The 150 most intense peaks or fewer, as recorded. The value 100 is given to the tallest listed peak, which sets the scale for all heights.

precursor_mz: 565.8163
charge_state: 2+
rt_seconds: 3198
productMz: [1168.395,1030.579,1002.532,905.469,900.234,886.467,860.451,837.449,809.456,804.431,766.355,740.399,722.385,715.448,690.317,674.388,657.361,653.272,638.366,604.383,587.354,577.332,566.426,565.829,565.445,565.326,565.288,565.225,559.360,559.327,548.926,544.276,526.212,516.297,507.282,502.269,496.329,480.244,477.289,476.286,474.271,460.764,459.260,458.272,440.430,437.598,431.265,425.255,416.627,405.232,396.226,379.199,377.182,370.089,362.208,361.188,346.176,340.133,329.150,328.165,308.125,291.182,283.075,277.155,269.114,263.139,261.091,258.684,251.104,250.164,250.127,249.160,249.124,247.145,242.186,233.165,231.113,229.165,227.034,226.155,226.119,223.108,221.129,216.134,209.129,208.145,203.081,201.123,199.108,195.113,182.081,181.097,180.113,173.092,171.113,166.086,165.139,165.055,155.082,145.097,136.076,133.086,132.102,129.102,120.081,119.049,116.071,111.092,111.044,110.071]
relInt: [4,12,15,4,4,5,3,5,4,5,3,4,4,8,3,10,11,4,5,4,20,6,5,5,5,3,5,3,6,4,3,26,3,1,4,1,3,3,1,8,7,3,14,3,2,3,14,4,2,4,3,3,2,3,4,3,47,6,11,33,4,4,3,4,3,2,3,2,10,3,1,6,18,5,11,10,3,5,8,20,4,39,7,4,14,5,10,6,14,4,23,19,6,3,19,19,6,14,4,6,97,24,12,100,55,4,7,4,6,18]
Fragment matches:
m/z 166.086: y1+
m/z 329.150: y2+
m/z 544.276: y4+
m/z 657.361: y5+
m/z 804.431: y6+
m/z 905.469: y7+
m/z 1002.532: y8+
m/z 226.155: b2+
m/z 474.271: b4+
m/z 587.354: b5+
m/z 715.448: b6+
m/z 208.145: b2-H2O+
m/z 209.129: b2-NH3+
m/z 559.360: a5+
m/z 328.165: int PTF-H2O
m/z 346.176: int PTF
m/z 361.188: int KSY-H2O
m/z 362.208: int TFI
m/z 379.199: int KSY
m/z 459.260: int PTFI
m/z 476.286: int FIKS
m/z 674.388: int PTFIKS
m/z 120.081: imm. F
m/z 136.076: imm. Y
m/z 477.289: int FIKS iso1
ID: KPTFIKSYF, confident
PTMs: none
Calculated mass: 1129.6172 Da
Intensity explained: 41%
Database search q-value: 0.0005
From protein: Integrin alpha-1 (ITGA1, P56199)
Position in protein: 1090-1098
Taxon: Homo sapiens
Measured neutral mass: 1129.618 Da
Stretches of unproven order: none

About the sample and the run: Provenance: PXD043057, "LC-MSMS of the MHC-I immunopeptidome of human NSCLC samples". The sample under study is from Homo sapiens. Sample conditions: material: lung tumor tissue; clinical group: non-small cell lung carcinoma; extract: MHC class I immunoprecipitation (W6/32), eluted peptides. No protease digestion was performed before the peptides were measured. Instrument = orbitrap.